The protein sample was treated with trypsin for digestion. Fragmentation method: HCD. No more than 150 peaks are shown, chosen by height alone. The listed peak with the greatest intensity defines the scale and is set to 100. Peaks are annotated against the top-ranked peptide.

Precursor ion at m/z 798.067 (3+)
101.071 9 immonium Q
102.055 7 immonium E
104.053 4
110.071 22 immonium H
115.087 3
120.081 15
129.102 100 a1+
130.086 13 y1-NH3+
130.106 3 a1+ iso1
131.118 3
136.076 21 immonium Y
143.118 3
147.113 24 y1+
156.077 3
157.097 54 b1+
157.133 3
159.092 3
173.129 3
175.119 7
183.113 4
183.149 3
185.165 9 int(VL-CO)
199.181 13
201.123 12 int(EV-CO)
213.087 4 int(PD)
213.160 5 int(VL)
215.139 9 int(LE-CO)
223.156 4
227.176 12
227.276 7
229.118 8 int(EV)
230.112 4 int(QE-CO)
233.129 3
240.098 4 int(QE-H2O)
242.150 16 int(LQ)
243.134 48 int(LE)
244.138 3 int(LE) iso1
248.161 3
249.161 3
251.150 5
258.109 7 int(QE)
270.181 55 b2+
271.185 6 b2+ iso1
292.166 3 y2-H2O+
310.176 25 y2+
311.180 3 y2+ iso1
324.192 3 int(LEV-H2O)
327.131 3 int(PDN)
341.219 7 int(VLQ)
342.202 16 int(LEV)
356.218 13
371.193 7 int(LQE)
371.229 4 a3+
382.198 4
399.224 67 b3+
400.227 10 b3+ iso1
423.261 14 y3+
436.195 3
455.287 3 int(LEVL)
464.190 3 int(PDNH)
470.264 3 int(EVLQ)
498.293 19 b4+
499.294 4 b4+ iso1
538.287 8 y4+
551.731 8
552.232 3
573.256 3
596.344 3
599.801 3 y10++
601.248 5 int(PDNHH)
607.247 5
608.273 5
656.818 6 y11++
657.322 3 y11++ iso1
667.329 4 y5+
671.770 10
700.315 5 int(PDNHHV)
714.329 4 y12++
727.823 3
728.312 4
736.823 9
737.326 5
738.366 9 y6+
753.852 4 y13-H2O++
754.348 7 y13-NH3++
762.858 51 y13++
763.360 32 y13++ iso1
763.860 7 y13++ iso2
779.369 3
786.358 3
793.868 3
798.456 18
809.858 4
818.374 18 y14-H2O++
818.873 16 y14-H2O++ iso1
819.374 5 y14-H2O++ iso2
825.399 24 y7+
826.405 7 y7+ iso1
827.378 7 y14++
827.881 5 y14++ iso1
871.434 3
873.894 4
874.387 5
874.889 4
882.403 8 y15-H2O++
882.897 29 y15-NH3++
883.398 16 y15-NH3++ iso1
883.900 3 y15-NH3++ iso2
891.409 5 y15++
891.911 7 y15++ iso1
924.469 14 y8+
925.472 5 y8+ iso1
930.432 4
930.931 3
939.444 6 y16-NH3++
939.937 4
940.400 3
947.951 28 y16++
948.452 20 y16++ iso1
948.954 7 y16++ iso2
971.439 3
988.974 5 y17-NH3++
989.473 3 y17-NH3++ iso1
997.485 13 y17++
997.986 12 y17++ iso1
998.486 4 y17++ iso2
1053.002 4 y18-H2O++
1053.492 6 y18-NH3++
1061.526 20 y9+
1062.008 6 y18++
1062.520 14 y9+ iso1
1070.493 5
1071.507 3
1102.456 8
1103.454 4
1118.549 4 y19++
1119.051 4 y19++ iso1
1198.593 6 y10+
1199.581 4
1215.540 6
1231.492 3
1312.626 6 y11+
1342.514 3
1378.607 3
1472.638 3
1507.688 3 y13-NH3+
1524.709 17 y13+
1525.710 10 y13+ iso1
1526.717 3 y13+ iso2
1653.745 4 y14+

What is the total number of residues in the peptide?
The peptide is 20 residues long.

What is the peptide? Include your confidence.
(carb)-ILEVLQEPDNHHVSAEDLYK (90%)

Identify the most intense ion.
The peak at m/z 129.102 comes from a1+, that is, the first residue (I), charge 1+, minus CO.

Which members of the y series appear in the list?
y1, y2, y3, y4, y5, y6, y7, y8, y9, y10, y11, y12, y13, y14, y15, y16, y17, y18 and y19.

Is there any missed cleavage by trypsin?
No.